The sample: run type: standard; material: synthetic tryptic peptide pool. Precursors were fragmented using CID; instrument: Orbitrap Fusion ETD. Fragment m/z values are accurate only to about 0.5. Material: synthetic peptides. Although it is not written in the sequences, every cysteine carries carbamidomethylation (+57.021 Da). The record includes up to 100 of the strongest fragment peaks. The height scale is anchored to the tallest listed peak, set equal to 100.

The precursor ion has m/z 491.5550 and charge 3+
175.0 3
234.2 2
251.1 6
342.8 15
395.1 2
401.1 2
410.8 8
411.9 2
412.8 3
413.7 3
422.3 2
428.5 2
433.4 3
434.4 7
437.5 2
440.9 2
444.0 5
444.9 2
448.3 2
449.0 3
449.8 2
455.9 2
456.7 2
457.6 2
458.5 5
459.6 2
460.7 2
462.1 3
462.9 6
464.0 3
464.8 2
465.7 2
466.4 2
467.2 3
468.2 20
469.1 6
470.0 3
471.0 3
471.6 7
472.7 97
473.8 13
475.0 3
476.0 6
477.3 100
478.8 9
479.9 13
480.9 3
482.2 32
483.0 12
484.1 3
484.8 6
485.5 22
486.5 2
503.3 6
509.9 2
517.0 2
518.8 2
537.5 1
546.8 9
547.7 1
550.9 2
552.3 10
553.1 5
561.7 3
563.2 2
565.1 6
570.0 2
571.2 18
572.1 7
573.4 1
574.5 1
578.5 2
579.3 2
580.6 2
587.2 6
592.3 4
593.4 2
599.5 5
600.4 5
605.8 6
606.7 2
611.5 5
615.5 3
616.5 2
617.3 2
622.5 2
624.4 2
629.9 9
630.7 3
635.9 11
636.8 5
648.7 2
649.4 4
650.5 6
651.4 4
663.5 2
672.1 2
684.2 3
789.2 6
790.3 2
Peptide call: GSEGHPSHPPAEDR (prob. 0.99)
Modifications: none; Chemical formula: C60H89N21O23; Calculated monoisotopic mass: 1471.6440 Da; Precursor mass error: -0.6 ppm; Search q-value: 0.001; Neutral mass: 1471.643 Da; Specificity: one end was not made by the enzyme
Assignments: 175.0 [y1] | 342.8 [y6²⁺] | 468.2 [b5] | 469.1 [b5 iso1] | 472.7 [y13³⁺] | 485.5 [p-H2O³⁺] | 565.1 [b6] | 587.2 [y5] | 684.2 [y6] | 789.2 [b8] | 790.3 [b8 iso1]